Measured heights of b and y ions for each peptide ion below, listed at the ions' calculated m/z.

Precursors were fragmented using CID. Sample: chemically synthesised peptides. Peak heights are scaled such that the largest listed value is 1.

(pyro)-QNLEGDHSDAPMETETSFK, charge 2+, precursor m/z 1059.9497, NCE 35
[1972.786,0.030] b18
[1825.718,0.030] b17
[1738.686,0.040] b16
[1651.690,0.030] y15
[1637.638,0.120] b15
[1594.669,0.020] y14
[1508.596,0.050] b14
[1479.642,0.110] y13
[1407.548,0.250] b13
[1342.583,0.530] y12
[1278.505,0.130] b12
[1255.551,0.310] y11
[1147.465,0.030] b11
[1140.524,0.830] y10
[1069.487,0.760] y9
[1050.412,0.820] b10
[1004.434,0.020] y18(2+)
[986.897,0.010] b18(2+)
[979.375,1.000] b9
[972.434,0.070] y8
[947.412,0.060] y17(2+)
[913.363,0.040] b17(2+)
[890.870,0.090] y16(2+)
[869.847,0.030] b16(2+)
[864.348,0.190] b8
[841.394,0.130] y7
[826.349,0.300] y15(2+)
[819.323,0.020] b15(2+)
[797.838,0.030] y14(2+)
[777.316,0.300] b7
[754.802,0.020] b14(2+)
[740.325,0.290] y13(2+)
[712.351,0.260] y6
[671.795,0.040] y12(2+)
[640.257,0.020] b6
[639.756,0.020] b12(2+)
[611.304,0.070] y5
[574.236,0.020] b11(2+)
[570.766,0.020] y10(2+)
[482.261,0.150] y4
[468.209,0.030] b4
[381.213,0.060] y3
[339.166,0.020] b3

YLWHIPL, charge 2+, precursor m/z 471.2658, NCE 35
[810.430,0.020] b6
[778.461,0.050] y6
[713.377,0.540] b5
[665.377,1.000] y5
[600.293,0.070] b4
[479.298,0.020] y4
[463.234,0.020] b3
[405.719,0.330] b6(2+)
[389.734,0.010] y6(2+)
[357.192,0.020] b5(2+)
[342.239,0.070] y3
[277.155,0.350] b2
[229.155,0.470] y2

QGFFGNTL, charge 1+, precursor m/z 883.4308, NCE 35
[752.336,0.353] b7
[698.351,0.471] y6
[651.289,0.412] b6
[551.282,1.000] y5
[537.246,0.118] b5
[480.224,0.177] b4
[333.156,0.118] b3

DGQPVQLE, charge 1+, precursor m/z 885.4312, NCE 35
[770.404,0.040] y7
[738.378,0.960] b7
[713.383,0.050] y6
[625.294,0.430] b6
[585.324,1.000] y5
[497.235,0.150] b5
[389.203,0.060] y3
[301.114,0.020] b3

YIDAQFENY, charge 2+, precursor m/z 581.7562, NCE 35
[981.431,0.220] b8
[886.358,0.040] y7
[867.388,0.180] b7
[771.331,0.020] y6
[738.346,0.170] b6
[700.294,0.070] y5
[591.277,0.380] b5
[572.235,1.000] y4
[463.219,0.080] b4
[425.167,0.090] y3
[392.182,0.080] b3
[296.124,0.110] y2
[277.155,0.030] b2
[182.081,0.090] y1